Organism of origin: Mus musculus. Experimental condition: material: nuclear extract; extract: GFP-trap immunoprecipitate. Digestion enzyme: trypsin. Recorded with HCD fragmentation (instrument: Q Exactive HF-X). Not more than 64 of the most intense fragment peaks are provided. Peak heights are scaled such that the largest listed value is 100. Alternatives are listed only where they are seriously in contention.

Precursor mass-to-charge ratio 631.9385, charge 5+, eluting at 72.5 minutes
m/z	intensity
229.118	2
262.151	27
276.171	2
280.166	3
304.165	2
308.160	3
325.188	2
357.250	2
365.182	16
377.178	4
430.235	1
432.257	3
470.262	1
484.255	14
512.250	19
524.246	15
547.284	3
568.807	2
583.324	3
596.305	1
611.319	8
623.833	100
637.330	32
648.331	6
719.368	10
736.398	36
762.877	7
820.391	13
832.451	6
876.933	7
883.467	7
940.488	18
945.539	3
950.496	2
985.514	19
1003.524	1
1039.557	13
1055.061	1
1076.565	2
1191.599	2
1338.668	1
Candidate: SQPERDWVLNEFRSGKAPILIATDVASR
Chance of being right: 90%
Modifications: none
Elemental formula: C139H223N41O43
Explained intensity: 14%
Bonds covered: 7 of 27
From protein: Probable ATP-dependent RNA helicase DDX17 (Ddx17, Q501J6)
Observed mass: 3154.656 Da
Residues whose order the peaks leave open: S1-I19, V25-A26, S27-R28
Fragment ions: 262.151 -> y2; 719.368 -> y7; 832.451 -> y8; 648.331 -> y6; 432.257 -> y4; 945.539 -> y9; 547.284 -> y5